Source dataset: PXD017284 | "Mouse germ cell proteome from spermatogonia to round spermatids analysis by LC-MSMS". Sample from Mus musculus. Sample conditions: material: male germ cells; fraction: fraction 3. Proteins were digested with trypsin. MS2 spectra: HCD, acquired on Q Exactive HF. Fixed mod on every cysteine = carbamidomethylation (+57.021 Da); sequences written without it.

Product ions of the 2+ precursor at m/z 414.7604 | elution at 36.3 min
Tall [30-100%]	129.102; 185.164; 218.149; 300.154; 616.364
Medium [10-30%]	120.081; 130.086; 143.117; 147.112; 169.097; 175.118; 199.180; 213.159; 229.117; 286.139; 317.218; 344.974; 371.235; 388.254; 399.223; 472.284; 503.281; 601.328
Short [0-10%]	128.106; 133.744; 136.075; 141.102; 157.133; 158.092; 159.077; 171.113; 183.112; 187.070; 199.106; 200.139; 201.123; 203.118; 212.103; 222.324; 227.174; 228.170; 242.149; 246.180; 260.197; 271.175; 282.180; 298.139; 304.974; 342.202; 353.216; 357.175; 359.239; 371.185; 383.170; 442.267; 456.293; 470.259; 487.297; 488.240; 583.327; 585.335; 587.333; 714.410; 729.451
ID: VILDAVAK, 0.99
PTMs: none; Formula: C38H69N9O11; Protein: SWI/SNF-related matrix-associated actin-dependent regulator of chromatin subfamily A-like protein 1 (Smarcal1, Q8BJL0); Precursor neutral mass: 827.506 Da
What each peak is:
ion	m/z
y1	147.11
y2	218.15
y3	317.22
y4	388.25
y5	503.28
y6	616.36
y7	729.45
b2	213.16
y1-H2O	129.10
y1-NH3	130.09
y2-H2O	200.14
y2-NH3	201.12
a2	185.16
AV-CO internal	143.12
DA-CO internal	159.08
AV internal	171.11
DA internal	187.07
IL-CO internal	199.18
IL internal	227.17
LD internal	229.12
AVA internal	242.15
DAV internal	286.14
LDA internal	300.15
ILD internal	342.20
DAVA internal	357.18
LDAV internal	399.22